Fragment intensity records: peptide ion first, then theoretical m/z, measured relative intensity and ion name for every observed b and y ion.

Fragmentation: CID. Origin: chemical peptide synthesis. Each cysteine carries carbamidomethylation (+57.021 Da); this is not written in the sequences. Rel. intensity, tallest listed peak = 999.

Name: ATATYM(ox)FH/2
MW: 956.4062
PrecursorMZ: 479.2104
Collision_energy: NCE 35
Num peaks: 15
156.077 40 y1
173.092 280 b2
244.129 20 b3
303.145 80 y2
307.126 20 y4(2+)
345.177 200 b4
357.649 30 y5(2+)
393.168 559 y6(2+)
443.692 180 y7(2+)
450.181 170 y3
508.240 50 b5
613.244 490 y4
655.276 40 b6
714.292 519 y5
785.329 999 y6

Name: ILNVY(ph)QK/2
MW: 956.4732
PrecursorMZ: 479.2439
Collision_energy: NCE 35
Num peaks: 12
227.175 250 b2
275.171 10 y2
341.218 100 b3
366.160 40 y5(2+)
422.702 60 y6(2+)
440.287 90 b4
518.201 230 y3
617.269 130 y4
683.316 20 b5
731.312 999 y5
811.375 20 b6
844.396 70 y6

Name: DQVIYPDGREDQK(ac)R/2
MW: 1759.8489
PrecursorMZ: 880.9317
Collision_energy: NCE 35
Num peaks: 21
343.161 80 b3
456.245 60 b4
465.741 290 y7(2+)
473.283 260 y3
571.781 40 y9(2+)
588.310 50 y4
619.309 40 b5
644.794 20 b11(2+)
653.313 40 y10(2+)
709.855 20 y11(2+)
716.361 10 b6
717.353 30 y5
759.389 40 y12(2+)
823.418 999 y13(2+)
873.454 30 y6
930.475 210 y7
1044.511 10 b9
1142.555 30 y9
1173.553 80 b10
1288.580 360 b11
1586.745 30 b13

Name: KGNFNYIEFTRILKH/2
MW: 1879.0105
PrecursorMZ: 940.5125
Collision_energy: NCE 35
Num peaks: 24
666.441 20 y5
685.846 20 b11(2+)
724.341 20 b6
742.388 20 b12(2+)
767.489 20 y6
790.933 20 y12(2+)
798.930 140 b13(2+)
837.425 30 b7
847.954 20 y13(2+)
862.978 999 b14(2+)
876.465 100 y14(2+)
914.557 70 y7
966.468 30 b8
1043.600 70 y8
1113.536 20 b9
1156.684 50 y9
1214.584 10 b10
1319.747 30 y10
1370.685 10 b11
1433.790 20 y11
1483.769 20 b12
1580.858 10 y12
1596.853 80 b13
1724.948 60 b14

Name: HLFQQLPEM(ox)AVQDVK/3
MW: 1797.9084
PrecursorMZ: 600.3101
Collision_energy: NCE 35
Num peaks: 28
246.181 30 y2
263.642 30 b4(2+)
327.672 140 b5(2+)
361.208 80 y3
384.214 330 b6(2+)
398.219 20 b3
403.707 30 y7(2+)
432.740 10 b7(2+)
489.267 70 y4
497.261 20 b8(2+)
516.755 999 y9(2+)
526.277 60 b4
570.779 80 b9(2+)
573.297 90 y10(2+)
588.335 90 y5
606.298 30 b10(2+)
637.326 20 y11(2+)
654.336 440 b5
655.832 240 b11(2+)
659.372 60 y6
719.861 90 b12(2+)
767.420 589 b6
777.375 90 b13(2+)
806.408 40 y7
826.909 709 b14(2+)
935.450 20 y8
993.515 20 b8
1032.503 500 y9

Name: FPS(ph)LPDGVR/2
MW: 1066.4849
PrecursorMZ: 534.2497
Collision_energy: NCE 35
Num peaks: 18
175.119 90 y1
245.128 210 b2
272.148 230 y5(2+)
274.187 30 y2
328.690 20 y6(2+)
331.209 280 y3
412.127 250 b3
446.236 50 y4
460.716 500 y8(2+)
525.211 999 b4
543.289 470 y5
622.264 40 b5
656.373 150 y6
737.291 150 b6
794.312 20 b7
823.371 170 y7
893.380 40 b8
920.424 30 y8

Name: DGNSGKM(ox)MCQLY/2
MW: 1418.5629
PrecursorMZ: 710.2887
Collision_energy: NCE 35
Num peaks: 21
287.099 10 b3
295.165 70 y2
374.131 40 b4
423.224 40 y3
431.152 20 b5
499.180 20 b9(2+)
559.247 50 b6
563.210 420 b10(2+)
567.243 40 y9(2+)
583.254 80 y4
619.752 999 b11(2+)
624.265 70 y10(2+)
652.775 60 y11(2+)
837.323 130 b8
861.330 50 y6
989.425 30 y7
997.354 140 b9
1046.447 50 y8
1125.412 200 b10
1133.479 40 y9
1238.496 20 b11

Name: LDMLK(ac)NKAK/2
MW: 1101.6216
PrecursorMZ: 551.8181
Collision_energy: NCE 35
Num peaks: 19
218.150 40 y2
229.118 50 b2
346.245 20 y3
360.159 100 b3
372.242 30 y6(2+)
437.763 999 y7(2+)
443.247 30 b7(2+)
460.288 120 y4
473.243 30 b4
478.765 20 b8(2+)
495.276 260 y8(2+)
630.393 310 y5
643.348 40 b5
743.477 190 y6
757.391 20 b6
874.518 130 y7
885.486 40 b7
956.523 180 b8
989.545 30 y8

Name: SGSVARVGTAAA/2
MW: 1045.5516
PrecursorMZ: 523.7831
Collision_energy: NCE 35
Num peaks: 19
161.092 30 y2
232.129 40 y3
331.161 30 b4
333.177 60 y4
390.198 70 y5
402.198 40 b5
408.222 30 b9(2+)
443.741 200 b10(2+)
451.756 90 y10(2+)
479.259 999 b11(2+)
480.267 30 y11(2+)
489.267 80 y6
558.299 100 b6
645.368 90 y7
657.368 140 b7
714.389 120 b8
716.405 230 y8
815.437 130 b9
886.474 170 b10

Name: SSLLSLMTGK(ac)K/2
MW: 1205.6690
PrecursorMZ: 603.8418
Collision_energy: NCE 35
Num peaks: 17
288.155 200 b3
317.218 70 y2
374.240 430 y3
401.239 230 b4
460.268 80 y8(2+)
475.287 539 y4
488.271 110 b5
516.810 200 y9(2+)
530.789 20 b10(2+)
719.412 320 y6
732.396 220 b7
806.444 999 y7
833.444 180 b8
890.465 20 b9
919.528 290 y8
1032.612 60 y9
1060.571 480 b10

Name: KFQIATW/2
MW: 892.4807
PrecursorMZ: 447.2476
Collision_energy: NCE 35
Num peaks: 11
205.097 709 y1
276.171 60 b2
306.145 659 y2
345.203 40 b6(2+)
377.182 380 y3
404.229 320 b3
490.266 350 y4
517.313 519 b4
588.350 649 b5
618.325 80 y5
689.398 999 b6